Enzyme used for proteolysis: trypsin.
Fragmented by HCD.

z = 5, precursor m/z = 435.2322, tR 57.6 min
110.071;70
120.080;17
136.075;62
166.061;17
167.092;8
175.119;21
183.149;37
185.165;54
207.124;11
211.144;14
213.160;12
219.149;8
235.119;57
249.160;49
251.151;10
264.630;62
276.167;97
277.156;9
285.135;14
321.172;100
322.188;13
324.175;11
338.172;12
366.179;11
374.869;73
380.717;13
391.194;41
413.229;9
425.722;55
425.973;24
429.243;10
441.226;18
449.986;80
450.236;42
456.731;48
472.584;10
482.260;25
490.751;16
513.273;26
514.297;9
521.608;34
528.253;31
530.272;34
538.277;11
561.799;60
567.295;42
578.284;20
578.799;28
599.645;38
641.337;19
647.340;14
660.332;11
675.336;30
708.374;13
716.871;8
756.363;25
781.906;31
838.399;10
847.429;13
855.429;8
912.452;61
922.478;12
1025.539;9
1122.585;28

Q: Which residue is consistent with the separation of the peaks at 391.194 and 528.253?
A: That is a gap of 137.059, so it matches histidine (H) (residue mass 137.059).

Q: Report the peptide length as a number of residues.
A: The peptide has 19 residues.

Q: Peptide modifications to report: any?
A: The answer is no.

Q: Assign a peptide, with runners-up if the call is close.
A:
1. VLYPHFVGHPIGVDLHDTR (99%)

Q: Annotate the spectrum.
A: 321.17: y5++, 276.17: y2, 374.87: y10+++, 110.07: imm H, 136.08: imm Y, 264.63: y4++, 912.45: y8, 561.80: y10++, 235.12: internal PH, 185.17: a2, 249.16: internal LY-CO, 456.73: y8++, 567.30: y15+++, 391.19: y3, 599.65: y16+++, 183.15: internal PI-CO, 521.61: y14+++, 781.91: y14++, 528.25: y4, 675.34: internal PHFVGH, 1122.59: y10, 513.27: y9++, 482.26: internal PIGVD, 756.36: y6, 175.12: y1, 641.34: y5, 441.23: internal HFVG, 120.08: imm F, 285.14: internal HF, 211.14: internal PI, 708.37: y13++, 213.16: b2, 366.18: internal DLH, 538.28: internal PHFVG, 207.12: internal PH-CO, 472.58: y13+++, 838.40: y7-NH3, 251.15: internal LH, 277.16: internal LY, 1025.54: y9, 855.43: y7